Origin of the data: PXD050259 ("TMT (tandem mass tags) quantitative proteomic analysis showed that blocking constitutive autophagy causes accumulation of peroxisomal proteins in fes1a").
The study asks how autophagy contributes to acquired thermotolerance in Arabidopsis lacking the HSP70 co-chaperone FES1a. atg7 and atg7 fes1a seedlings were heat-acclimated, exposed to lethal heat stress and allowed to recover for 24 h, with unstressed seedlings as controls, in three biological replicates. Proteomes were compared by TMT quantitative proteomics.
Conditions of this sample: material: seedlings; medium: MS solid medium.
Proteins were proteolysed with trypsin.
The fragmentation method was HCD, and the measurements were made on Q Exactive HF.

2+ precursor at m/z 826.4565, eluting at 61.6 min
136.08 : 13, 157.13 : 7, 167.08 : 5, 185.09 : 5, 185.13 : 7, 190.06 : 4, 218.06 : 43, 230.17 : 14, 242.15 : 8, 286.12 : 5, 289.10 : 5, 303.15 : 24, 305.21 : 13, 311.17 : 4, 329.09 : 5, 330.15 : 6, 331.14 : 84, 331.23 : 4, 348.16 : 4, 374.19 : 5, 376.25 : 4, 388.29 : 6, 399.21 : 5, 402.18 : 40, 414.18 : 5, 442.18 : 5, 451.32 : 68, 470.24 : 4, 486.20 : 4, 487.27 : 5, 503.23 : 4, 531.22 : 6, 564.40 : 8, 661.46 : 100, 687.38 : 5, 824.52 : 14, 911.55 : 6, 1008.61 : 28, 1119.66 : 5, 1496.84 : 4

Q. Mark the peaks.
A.
m/z 451.32: y1
m/z 564.40: y2
m/z 661.46: y3
m/z 824.52: y4
m/z 911.55: y5
m/z 1008.61: y6
m/z 218.06: b2
m/z 331.14: b3
m/z 402.18: b4
m/z 190.06: a2
m/z 303.15: a3
m/z 374.19: a4
m/z 157.13: internal IA-CO
m/z 167.08: internal PS-H2O
m/z 185.09: internal PS
m/z 185.13: internal IA
m/z 242.15: internal GIA
m/z 330.15: internal PSY-H2O
m/z 348.16: internal PSY
m/z 136.08: imm Y
m/z 305.21: cleaved tag

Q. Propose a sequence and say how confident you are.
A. C(cam)GIAIEPSYPIK(tmtpro) 99%

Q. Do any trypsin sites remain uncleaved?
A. No missed sites.

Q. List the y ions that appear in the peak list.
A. y1, y2, y3, y4, y5 and y6.

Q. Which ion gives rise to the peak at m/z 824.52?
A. Ion y4 is the peak at m/z 824.52: the last 4 residues (YPIK), charge 1+.

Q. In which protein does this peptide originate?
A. Cysteine proteinase RD21A (RD21A, P43297), residues 342 to 353 (other genes whose proteins hold it: 2).